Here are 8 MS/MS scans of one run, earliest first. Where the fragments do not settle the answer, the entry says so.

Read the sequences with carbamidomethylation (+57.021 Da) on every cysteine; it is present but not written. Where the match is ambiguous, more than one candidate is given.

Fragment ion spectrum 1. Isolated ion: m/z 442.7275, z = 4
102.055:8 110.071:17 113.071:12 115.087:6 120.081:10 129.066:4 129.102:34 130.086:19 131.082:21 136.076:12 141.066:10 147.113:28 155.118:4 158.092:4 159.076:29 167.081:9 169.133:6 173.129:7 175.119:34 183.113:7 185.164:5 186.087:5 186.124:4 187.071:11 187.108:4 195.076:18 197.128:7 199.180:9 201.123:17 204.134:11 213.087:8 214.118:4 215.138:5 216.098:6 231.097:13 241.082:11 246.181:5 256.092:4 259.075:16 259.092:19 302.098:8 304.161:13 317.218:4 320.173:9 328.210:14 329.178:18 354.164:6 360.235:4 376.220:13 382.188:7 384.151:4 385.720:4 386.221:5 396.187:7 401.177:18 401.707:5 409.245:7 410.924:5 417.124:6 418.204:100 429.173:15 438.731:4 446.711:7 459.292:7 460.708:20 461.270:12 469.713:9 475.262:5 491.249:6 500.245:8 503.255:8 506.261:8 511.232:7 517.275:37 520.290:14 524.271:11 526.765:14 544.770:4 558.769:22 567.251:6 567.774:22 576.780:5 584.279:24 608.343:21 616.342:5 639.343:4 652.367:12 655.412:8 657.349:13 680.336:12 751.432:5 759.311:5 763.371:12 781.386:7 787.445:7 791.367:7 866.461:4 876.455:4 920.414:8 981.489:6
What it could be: no reliable match

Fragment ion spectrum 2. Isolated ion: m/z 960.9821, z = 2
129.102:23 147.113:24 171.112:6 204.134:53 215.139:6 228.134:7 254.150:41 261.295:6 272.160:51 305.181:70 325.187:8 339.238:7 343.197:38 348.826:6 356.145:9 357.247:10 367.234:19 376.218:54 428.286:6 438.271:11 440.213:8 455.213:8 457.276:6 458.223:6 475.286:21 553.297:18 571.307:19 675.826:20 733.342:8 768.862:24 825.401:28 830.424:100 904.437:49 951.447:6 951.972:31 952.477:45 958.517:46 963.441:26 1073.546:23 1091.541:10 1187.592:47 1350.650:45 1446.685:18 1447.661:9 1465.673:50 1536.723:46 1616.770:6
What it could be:
- IGTLADYNE[+14.0157]KPED[+14.0157]AATGK (confidence 25%)
- IGTLADYNEKPE[+14.0157]D[+14.0157]AATGK (confidence 25%)
- IGTLADYNEK[+14.0157]PED[+14.0157]AATGK (confidence 15%)
- IGTLADYNE[+14.0157]KPE[+14.0157]DAATGK (confidence 10%)
These differ only in where the modification sits.
Explained peaks (best match):
129.10 y1-H2O
147.11 y1
171.11 b2
204.13 y2
215.14 int. TL
254.15 b3-H2O
272.16 b3
305.18 y3
343.20 int. GTLA
356.15 int. PED[+14.0157]
367.23 b4-H2O
376.22 y4
438.27 b5-H2O
553.30 b6-H2O
571.31 b6
675.83 y12(2+)
733.34 y13(2+)
768.86 y14(2+)
825.40 y15(2+)
904.44 y17(2+)
951.97 prec-H2O(2+)
952.48 prec-H2O(2+) isotope
1073.55 y10
1187.59 y11
1350.65 y12
1447.66 y13-H2O
1465.67 y13
1536.72 y14
1616.77 b15

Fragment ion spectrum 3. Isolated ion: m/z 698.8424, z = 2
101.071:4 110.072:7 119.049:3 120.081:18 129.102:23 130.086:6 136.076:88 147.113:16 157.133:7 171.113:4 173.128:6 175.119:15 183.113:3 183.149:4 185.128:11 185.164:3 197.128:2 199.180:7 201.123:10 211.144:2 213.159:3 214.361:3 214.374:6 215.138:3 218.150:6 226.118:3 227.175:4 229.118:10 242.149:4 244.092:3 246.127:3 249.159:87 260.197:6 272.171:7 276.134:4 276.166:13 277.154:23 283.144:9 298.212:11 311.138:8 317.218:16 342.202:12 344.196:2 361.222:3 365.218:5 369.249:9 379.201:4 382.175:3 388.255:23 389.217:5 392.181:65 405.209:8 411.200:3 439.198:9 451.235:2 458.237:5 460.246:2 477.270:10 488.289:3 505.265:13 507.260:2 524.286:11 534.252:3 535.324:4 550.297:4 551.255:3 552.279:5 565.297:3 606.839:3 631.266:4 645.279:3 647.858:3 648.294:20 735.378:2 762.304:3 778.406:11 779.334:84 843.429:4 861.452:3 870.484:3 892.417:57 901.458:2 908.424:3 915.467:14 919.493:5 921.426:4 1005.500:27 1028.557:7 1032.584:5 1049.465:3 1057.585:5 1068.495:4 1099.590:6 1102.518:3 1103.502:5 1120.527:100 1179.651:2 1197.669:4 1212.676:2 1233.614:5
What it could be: unknown

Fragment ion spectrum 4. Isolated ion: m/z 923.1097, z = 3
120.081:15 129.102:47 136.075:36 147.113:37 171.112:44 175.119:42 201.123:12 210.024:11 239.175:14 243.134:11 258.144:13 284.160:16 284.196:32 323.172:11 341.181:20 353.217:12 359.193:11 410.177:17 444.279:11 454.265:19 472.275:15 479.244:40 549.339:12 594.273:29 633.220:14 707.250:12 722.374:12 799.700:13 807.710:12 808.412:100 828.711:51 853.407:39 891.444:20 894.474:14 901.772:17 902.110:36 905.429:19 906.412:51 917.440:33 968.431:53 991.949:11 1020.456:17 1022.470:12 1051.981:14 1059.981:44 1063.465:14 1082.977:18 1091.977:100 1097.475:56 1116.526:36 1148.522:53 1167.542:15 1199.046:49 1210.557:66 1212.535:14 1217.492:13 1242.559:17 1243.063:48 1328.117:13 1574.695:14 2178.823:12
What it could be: unknown

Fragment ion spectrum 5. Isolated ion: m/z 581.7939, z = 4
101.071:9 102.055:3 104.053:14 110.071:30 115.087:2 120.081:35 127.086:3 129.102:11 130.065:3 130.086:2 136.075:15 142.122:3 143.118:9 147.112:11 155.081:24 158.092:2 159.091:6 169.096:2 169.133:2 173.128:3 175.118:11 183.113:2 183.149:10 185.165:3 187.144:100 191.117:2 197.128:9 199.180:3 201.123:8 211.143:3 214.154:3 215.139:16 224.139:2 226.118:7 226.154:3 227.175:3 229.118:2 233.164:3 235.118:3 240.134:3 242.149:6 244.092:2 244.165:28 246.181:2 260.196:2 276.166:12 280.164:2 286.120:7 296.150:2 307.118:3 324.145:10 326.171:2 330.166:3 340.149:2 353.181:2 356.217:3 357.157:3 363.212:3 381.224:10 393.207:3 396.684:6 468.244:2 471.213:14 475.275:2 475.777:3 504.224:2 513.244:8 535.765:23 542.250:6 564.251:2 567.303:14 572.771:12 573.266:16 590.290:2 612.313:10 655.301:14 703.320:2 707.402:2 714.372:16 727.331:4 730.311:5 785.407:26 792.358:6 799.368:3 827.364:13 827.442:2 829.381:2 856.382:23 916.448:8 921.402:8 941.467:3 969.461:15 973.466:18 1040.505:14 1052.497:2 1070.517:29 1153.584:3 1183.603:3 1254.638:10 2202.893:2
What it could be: unidentified

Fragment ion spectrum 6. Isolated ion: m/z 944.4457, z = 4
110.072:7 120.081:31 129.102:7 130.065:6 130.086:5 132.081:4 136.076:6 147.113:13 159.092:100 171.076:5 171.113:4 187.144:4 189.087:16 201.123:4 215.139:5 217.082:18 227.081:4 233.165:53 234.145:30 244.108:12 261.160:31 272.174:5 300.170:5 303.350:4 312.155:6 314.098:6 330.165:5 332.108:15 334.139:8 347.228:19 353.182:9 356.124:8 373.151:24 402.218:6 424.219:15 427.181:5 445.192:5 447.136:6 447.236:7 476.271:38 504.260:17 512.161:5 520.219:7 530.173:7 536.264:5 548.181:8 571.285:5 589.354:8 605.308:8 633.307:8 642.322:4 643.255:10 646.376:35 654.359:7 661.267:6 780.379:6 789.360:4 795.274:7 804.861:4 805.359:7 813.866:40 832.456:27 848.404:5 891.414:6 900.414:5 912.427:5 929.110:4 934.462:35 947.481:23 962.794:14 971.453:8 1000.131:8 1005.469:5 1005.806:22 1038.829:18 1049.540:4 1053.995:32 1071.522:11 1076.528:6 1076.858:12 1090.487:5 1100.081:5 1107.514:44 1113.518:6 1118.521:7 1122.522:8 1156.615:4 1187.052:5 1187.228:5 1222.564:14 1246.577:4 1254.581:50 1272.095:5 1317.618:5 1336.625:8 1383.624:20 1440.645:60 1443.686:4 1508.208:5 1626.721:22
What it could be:
- SEDGNLVETVEIEDHPWFVACQFHPEFTSTPR picked at isotope +1 (confidence 80%)
- SEDGN[+0.9840]LVETVEIEDHPWFVACQFHPEFTSTPR (confidence 10%)
The extra dalton could be deamidation or an isotope peak.
Explained peaks (best match):
110.07 imm H
120.08 imm F
159.09 imm W
189.09 a2
217.08 b2
272.17 y2
312.16 int. VET-H2O
314.10 b3-H2O
330.17 int. VET
332.11 b3
504.26 int. WFVA
536.26 y9(2+)
789.36 y13(2+)
912.43 y15(2+)
934.46 y8
1005.47 y16(2+)
1054.00 y17(2+)
1071.52 y9
1090.49 b19-NH3(2+)
1113.52 y18-H2O(2+)
1122.52 y18(2+)

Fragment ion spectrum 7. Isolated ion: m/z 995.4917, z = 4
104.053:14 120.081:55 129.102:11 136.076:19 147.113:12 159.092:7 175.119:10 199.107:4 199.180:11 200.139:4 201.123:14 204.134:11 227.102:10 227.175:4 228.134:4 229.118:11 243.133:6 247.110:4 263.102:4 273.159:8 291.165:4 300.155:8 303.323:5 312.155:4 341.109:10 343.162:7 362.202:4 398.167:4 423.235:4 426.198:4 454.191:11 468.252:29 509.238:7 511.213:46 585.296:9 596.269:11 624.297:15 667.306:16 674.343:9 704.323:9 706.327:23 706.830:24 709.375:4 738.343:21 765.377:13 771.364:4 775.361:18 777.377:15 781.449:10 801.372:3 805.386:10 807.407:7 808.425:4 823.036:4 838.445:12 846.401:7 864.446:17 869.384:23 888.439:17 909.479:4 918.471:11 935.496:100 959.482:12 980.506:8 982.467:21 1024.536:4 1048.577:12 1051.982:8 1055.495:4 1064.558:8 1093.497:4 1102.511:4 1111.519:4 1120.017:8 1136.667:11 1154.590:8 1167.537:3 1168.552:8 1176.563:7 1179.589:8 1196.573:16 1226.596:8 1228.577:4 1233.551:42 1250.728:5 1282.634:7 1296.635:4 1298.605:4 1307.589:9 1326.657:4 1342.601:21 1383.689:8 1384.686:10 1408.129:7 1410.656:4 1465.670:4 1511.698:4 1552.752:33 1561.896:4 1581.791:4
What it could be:
- VEEGKIEYELLDGTMHEETFDFAMLIPPFSGVGFK picked at isotope +3 (confidence 90%)
Modified residues: none
Explained peaks:
104.05 imm M
120.08 imm F
129.10 y1-H2O
136.08 imm Y
147.11 y1
201.12 a2
229.12 b2
468.25 y9(2+)
838.45 y8
918.47 y9-NH3
935.50 y9
1048.58 y10
1051.98 b18(2+)
1093.50 b19-H2O(2+)
1102.51 b19(2+)
1167.54 b20-NH3(2+)
1233.55 b21(2+)
1342.60 b23(2+)
1408.13 b24(2+)

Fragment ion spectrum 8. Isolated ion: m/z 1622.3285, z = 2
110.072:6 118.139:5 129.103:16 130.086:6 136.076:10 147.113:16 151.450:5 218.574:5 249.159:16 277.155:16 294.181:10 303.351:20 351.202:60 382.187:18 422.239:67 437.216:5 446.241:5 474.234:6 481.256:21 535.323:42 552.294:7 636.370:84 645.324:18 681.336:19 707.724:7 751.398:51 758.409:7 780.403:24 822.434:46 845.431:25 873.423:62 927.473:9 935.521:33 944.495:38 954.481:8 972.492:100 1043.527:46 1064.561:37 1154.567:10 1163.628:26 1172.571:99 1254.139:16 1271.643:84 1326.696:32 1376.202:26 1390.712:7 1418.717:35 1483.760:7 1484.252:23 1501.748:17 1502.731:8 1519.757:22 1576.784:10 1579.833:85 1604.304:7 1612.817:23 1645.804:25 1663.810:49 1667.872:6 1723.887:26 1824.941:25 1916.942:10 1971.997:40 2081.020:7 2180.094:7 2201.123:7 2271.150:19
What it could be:
- YLSQPFHVAEVFTGSPGVYVELADTLAGFK picked at isotope +1 (confidence 99%)
Modified residues: none
Explained peaks:
110.07 imm H
129.10 y1-H2O
130.09 y1-NH3
136.08 imm Y
147.11 y1
249.16 a2
277.16 b2
294.18 y2
351.20 y3
382.19 int. PFH
422.24 y4
437.22 int. HVAE
474.23 b4-H2O
481.26 int. PFHV
535.32 y5
552.29 int. PFHVA
636.37 y6
645.32 int. PGVYVE
681.34 int. PFHVAE
751.40 y7
822.43 y8
845.43 a7
873.42 b7
935.52 y9
944.50 a8
954.48 b8-H2O
972.49 b8
1043.53 b9
1064.56 y10
1154.57 b21(2+)
1163.63 y11
1172.57 b10
1254.14 y24(2+)
1271.64 b11
1326.70 y12
1376.20 y26(2+)
1390.71 a12
1418.72 b12
1483.76 y28(2+)
1484.25 y28(2+) isotope
1501.75 b13-H2O
1502.73 b13-NH3
1519.76 b13
1576.78 b14
1579.83 y15
1612.82 prec-H2O(2+)
1645.80 b15-H2O
1663.81 b15
1723.89 y17
1824.94 y18
1916.94 b18
1972.00 y19
2271.15 y22

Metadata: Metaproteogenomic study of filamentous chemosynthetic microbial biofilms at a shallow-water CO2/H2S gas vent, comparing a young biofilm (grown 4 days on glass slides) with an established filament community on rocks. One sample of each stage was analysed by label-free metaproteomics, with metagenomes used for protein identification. The sample: organism: microbial mat metagenome (Epsilon- and Gammaproteobacteria); material: filamentous microbial biofilm; setting: shallow-water marine gas vent, about 3 m depth; extract: total protein, Laemmli buffer and urea, in-gel trypsin digest; method: label-free nanoLC-MS/MS, C18, Q Exactive HF, data-dependent acquisition. Proteins were proteolysed with trypsin.